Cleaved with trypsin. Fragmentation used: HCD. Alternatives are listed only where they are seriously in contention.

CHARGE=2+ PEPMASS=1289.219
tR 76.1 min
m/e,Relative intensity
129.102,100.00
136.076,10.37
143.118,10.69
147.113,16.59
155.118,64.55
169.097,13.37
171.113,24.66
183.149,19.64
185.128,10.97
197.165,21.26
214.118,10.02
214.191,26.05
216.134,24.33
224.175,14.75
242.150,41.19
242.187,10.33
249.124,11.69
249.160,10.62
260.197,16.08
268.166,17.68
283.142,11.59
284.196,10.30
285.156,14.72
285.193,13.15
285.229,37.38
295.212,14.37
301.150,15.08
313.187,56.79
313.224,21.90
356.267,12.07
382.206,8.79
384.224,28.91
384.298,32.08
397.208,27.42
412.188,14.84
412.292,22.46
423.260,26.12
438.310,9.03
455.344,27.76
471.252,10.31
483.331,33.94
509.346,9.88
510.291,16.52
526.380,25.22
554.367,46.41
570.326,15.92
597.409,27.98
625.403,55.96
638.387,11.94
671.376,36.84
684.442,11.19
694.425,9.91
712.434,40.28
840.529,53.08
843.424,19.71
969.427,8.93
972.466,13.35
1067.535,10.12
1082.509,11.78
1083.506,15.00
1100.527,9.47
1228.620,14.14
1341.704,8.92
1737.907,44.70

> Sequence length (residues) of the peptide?
24 residues long.

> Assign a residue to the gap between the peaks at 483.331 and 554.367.
gap=71.036; residue=alanine (A); residue mass=71.037

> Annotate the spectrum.
129.102 y1-H2O, 313.187 int SKP, 625.403 b7, 840.529 b9, 554.367 b6, 1737.907 y15, 242.150 int AVA, 712.434 b8, 285.229 a3, 671.376 y5, 483.331 b5, 384.298 a4, 384.224 int ASKP, 597.409 a7, 397.208 int PAVE, 423.260 y3, 214.191 a2, 171.113 int AV, 216.134 int SK, 412.292 b4, 313.224 b3, 843.424 y7, 268.166 int PAV, 147.113 y1, 510.291 int PAVEI, 260.197 y2, 570.326 y4, 301.150 int AAAS, 1083.506 y9-NH3, 412.188 int TFY, 224.175 b2-H2O, 295.212 b3-H2O, 1228.620 y10, 169.097 int PA, 972.466 y8, 638.387 int PAVEIK, 1082.509 y9-H2O, 249.124 int TF, 684.442 a8, 185.128 int IA, 143.118 int AV-CO, 136.076 immonium Y, 242.187 b2, 284.196 int IAV, 214.118 int AAA, 694.425 b8-H2O, 1100.527 y9, 1341.704 y11

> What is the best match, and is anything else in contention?
  KIAVAAASKPAVEIKQEGDTFYIK (prob. 99%)

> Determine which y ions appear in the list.
y1, y2, y3, y4, y5, y7, y8, y9, y10, y11 and y15.

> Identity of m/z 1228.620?
The identity of the m/z 1228.620 peak is y10: the last 10 residues (KQEGDTFYIK), charge 1+.

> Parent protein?
Cellular retinoic acid-binding protein 2 (CRABP2, P29373), residues 31 to 54.

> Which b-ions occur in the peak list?
b2, b3, b4, b5, b6, b7, b8 and b9.